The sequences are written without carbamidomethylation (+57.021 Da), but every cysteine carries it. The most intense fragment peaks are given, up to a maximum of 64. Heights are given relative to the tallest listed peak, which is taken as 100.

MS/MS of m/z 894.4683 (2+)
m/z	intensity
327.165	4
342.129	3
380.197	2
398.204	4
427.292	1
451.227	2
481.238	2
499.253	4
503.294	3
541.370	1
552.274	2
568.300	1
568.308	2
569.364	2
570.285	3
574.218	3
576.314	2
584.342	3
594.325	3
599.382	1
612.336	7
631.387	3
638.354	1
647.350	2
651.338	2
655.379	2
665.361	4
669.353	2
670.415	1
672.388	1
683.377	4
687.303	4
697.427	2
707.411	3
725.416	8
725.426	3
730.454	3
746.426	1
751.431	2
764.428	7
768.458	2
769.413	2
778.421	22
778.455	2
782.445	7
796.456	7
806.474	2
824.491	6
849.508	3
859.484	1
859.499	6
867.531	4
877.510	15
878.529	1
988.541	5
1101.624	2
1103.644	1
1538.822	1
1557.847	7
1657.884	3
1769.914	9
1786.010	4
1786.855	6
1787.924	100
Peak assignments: [(503.294, "y(5)"), (574.218, "b(5)"), (631.387, "y(6)"), (672.388, "y(12)²⁺"), (687.303, "b(6)"), (730.454, "y(7)"), (769.413, "y(14)-H2O²⁺"), (778.421, "y(14)²⁺"), (859.499, "y(8)"), (988.541, "y(9)"), (1101.624, "y(10)"), (1538.822, "y(14)-NH3"), (1787.924, "parent")]
Best hit: MTPDEILEEVKASGLR
Match probability: 99%
Modified residues: none
Calculated mass: 1786.9135 Da
Cleavages seen: 9 of 15
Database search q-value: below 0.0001
Source protein: NADH-quinone oxidoreductase subunit F (nuoF, A0A3M7TES4)
Species: Chryseobacterium nematophagum
Observed mass: 1786.922 Da

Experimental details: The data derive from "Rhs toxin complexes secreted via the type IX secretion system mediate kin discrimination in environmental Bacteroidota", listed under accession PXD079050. Sample species: Chryseobacterium nematophagum. The sample: material: culture supernatant (secreted proteins); time: overnight culture; extract: TCA precipitation. Proteolytic enzyme: trypsin. Analysis was carried out on timsTOF HT.